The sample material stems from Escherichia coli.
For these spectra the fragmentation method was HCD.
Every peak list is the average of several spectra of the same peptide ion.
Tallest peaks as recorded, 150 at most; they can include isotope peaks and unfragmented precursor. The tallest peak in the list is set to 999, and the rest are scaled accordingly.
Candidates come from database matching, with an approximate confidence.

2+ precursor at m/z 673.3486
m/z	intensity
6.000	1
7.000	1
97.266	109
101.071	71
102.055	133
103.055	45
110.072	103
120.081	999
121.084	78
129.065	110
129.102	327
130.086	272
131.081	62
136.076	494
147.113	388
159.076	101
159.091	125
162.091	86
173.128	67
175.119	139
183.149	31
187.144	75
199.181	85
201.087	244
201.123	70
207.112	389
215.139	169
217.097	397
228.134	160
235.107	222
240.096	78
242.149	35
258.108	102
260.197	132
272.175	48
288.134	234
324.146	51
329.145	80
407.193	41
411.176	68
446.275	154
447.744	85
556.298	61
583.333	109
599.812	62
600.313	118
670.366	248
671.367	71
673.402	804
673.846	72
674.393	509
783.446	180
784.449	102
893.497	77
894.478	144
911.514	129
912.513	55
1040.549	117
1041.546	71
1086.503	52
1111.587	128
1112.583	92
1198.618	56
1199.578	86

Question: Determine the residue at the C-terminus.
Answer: Lysine, i.e. K.

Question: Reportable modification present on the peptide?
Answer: The answer is no.

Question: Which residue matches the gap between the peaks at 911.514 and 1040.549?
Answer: The spacing of 129.035 matches glutamate (E), whose residue mass is 129.043.

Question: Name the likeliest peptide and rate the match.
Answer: FSAEQLSHWLK
Est. probability: 99%
Other contenders: none in contention

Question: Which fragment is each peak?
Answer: 101.071: imm. Q; 102.055: imm. E; 110.072: imm. H; 120.081: imm. F; 121.084: imm. F isotope; 129.102: y1-H2O; 130.086: y1-NH3; 131.081: int SA-CO; 147.113: y1; 159.076: int SA; 159.091: imm. W; 173.128: int LS-CO; 201.087: int AE; 201.123: int LS; 207.112: a2; 217.097: b2-H2O; 235.107: b2; 240.096: int EQ-H2O; 242.149: int QL; 258.108: int EQ; 260.197: y2; 288.134: b3-H2O; 324.146: int HW; 329.145: int AEQ; 411.176: int SHW; 446.275: y3; 447.744: y7-NH3^2; 556.298: y9^2; 583.333: y4; 599.812: y10^2; 670.366: y5; 671.367: y5 isotope; 783.446: y6; 784.449: y6 isotope; 893.497: y7-H2O; 894.478: y7-NH3; 911.514: y7; 912.513: y7 isotope; 1040.549: y8; 1041.546: y8 isotope; 1086.503: b9; 1111.587: y9; 1112.583: y9 isotope; 1198.618: y10; 1199.578: b10

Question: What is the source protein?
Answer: Bifunctional NAD(P)H-hydrate repair enzyme Nnr (nnr, P31806), residues 233 to 243.